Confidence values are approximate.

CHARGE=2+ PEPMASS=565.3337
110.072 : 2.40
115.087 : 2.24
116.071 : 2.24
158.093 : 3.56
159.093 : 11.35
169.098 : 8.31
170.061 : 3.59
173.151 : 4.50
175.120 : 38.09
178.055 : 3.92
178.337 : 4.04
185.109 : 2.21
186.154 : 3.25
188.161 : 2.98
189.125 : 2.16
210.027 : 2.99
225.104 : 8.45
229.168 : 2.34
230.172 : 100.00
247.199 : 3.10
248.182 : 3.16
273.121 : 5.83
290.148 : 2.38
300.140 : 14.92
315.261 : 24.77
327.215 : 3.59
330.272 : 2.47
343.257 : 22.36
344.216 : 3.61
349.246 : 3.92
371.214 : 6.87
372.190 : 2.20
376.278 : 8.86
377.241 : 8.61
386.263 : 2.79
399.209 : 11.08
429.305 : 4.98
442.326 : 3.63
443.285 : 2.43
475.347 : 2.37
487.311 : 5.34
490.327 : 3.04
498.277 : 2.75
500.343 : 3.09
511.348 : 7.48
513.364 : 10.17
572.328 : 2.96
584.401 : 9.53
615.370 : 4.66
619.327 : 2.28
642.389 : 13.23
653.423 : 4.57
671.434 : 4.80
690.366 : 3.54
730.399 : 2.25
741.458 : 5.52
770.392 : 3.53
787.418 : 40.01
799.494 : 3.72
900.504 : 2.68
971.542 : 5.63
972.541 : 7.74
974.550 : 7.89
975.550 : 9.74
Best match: (tmt)-IPAMVVDR (confidence 0.99)
Mods: a TMT 6/10/11-plex tag on the N-terminus; Elemental formula: C47[13C]4H89N12[15N]O13S; Theoretical neutral mass: 1128.6528 Da; Error: +0.0 ppm; Intensity explained: 59%; Cleavages seen: 7 of 7; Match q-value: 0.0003; Precursor neutral mass: 1128.653 Da; Residues the ladder does not order: none
Fragment annotation:
- y1, 175.120
- y2, 290.148
- y5, 619.327
- y6, 690.366
- y7, 787.418
- b1, 343.257
- b3, 511.348
- b4, 642.389
- b5, 741.458
- y1-NH3, 158.093
- y2-NH3, 273.121
- y3-NH3, 372.190
- y7-NH3, 770.392
- a1, 315.261
- internal PAM, 300.140
- internal PAMV, 399.209
- internal PAMVV, 498.277
- tag ion, 230.172

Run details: The study covers Homo sapiens and Rattus norvegicus. The proteins had been digested by trypsin. The peptide ions were fragmented by HCD; the mass spectrometer was Orbitrap Fusion Lumos.